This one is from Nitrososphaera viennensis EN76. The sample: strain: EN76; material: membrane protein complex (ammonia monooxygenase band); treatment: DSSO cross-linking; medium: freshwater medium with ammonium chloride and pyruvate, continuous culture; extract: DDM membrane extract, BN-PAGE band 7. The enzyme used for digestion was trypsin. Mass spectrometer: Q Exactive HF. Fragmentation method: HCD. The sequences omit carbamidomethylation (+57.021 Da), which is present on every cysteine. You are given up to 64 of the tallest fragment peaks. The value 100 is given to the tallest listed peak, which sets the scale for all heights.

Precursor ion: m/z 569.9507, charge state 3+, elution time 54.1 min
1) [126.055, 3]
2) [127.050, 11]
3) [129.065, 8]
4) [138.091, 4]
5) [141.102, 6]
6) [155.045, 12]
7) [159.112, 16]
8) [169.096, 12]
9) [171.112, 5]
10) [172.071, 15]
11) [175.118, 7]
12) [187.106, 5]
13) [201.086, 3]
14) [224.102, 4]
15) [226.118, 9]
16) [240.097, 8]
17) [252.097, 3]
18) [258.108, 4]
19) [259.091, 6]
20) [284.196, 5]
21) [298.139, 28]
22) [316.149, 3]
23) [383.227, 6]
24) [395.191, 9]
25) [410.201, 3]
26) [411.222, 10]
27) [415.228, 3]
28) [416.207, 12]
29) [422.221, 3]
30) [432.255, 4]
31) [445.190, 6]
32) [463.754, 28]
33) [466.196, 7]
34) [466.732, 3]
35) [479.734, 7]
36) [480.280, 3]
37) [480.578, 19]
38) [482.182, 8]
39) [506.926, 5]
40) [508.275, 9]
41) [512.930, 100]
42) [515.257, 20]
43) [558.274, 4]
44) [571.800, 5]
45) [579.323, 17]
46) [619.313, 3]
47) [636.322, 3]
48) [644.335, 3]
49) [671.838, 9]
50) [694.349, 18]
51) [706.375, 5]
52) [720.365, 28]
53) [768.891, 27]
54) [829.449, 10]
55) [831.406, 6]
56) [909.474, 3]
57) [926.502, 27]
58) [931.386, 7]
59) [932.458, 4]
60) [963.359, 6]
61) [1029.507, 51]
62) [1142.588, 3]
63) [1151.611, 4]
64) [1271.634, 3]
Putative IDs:
  GNPPAEIPTHDFGSLR (99%)
Mass error: -4.3 ppm | Protein match: Uncharacterized protein (NVIE_013950, A0A060HK17) | Protein positions: 175-190 | Organism: Nitrososphaera viennensis | Peptide ends: one end was not made by the enzyme
Assigned peaks: 512.93 -> y14(3+) | 1029.51 -> y9 | 298.14 -> internal-PAE | 720.37 -> y13(2+) | 768.89 -> y14(2+) | 515.26 -> y9(2+) | 480.58 -> y13(3+) | 694.35 -> y6 | 579.32 -> y5 | 172.07 -> b2 | 155.05 -> b2-NH3 | 416.21 -> y7(2+) | 411.22 -> internal-PAEI | 395.19 -> internal-PPAE | 508.28 -> internal-PPAEI | 671.84 -> y12(2+) | 175.12 -> y1 | 831.41 -> y7 | 571.80 -> y10(2+) | 932.46 -> y8 | 432.26 -> y4 | 1142.59 -> y10 | 636.32 -> y11(2+) | 252.10 -> b3-NH3 | 415.23 -> y4-NH3 | 1271.63 -> y11 | 466.73 -> y8(2+)